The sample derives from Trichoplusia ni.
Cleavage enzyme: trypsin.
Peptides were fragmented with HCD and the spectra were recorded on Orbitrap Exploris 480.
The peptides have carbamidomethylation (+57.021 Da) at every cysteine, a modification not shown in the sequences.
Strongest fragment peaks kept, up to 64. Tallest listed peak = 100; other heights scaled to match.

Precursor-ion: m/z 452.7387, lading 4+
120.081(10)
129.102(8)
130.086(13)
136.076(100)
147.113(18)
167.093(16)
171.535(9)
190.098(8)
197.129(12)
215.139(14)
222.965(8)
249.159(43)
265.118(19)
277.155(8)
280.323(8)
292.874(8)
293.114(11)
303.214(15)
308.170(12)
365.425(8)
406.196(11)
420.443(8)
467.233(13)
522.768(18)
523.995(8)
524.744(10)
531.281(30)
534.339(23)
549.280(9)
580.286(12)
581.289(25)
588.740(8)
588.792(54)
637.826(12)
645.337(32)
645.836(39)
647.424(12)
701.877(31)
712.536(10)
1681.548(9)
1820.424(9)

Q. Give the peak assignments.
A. 136.076 -> immonium Y | 588.792 -> y9++ | 249.159 -> a2 | 645.836 -> y10++ iso1 | 645.337 -> y10++ | 701.877 -> y11++ | 531.281 -> y8++ | 265.118 -> internal YE-CO | 147.113 -> y1 | 522.768 -> y8-NH3++ | 303.214 -> y2 | 130.086 -> y1-NH3 | 580.286 -> y9-NH3++ | 293.114 -> internal YE | 406.196 -> b3 | 549.280 -> y4 | 277.155 -> b2 | 129.102 -> y1-H2O

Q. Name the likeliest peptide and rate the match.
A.
1. LYELLDQIRDMDRK (confidence 99%)

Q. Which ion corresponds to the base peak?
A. m/z 136.076, ion immonium Y, the immonium ion of tyrosine.